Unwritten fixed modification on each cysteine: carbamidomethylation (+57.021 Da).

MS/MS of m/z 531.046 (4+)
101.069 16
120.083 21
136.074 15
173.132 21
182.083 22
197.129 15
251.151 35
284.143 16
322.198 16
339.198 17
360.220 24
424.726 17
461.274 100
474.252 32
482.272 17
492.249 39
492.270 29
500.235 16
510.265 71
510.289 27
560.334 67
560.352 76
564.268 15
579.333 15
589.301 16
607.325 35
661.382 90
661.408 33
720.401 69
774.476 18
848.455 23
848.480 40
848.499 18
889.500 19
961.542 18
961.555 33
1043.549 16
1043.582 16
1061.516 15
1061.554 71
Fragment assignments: y4 = 461.274 | y6 = 661.382 | y10 = 1061.554 | b5 = 510.265 | b7 = 720.401 | y5 = 560.334 | b5-H2O = 492.249 | b6 = 607.325 | b2 = 251.151 | y3 = 360.220 | b8 = 848.455 | y8 = 889.500 | b9 = 961.542 | y7 = 774.476 | int PIQ = 339.198 | a5 = 482.272 | b8^2 = 424.726 | b10-NH3 = 1043.582 | b6-H2O = 589.301 | y6-H2O^2 = 322.198 | Imm-Q = 101.069 | y10-H2O = 1043.549
Best candidate: LHASTPIQLVGDDLTVTNVK
Reliability: 0.99
Mods: none; Matched intensity: 64%; Backbone bonds with an ion: 13 of 19; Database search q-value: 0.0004

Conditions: Origin (species): Strongyloides stercoralis. 10,000 iL3 lysed in RapiGest/TEAB with sonication; reduced (TCEP), alkylated (iodoacetamide), trypsin-digested, C18 cleanup. Micro-LC (Halo C18) and nano-LC (PepMap C18) with TripleTOF 5600+ DDA; searched with ProteinPilot/Mascot against S. stercoralis UniProt. Sample details: material: infective third-stage larvae (iL3); time: 3 days agar plate culture; extract: RapiGest SF in TEAB lysate, tryptic digest. Protein cleavage by trypsin. The spectra were recorded on TripleTOF 5600.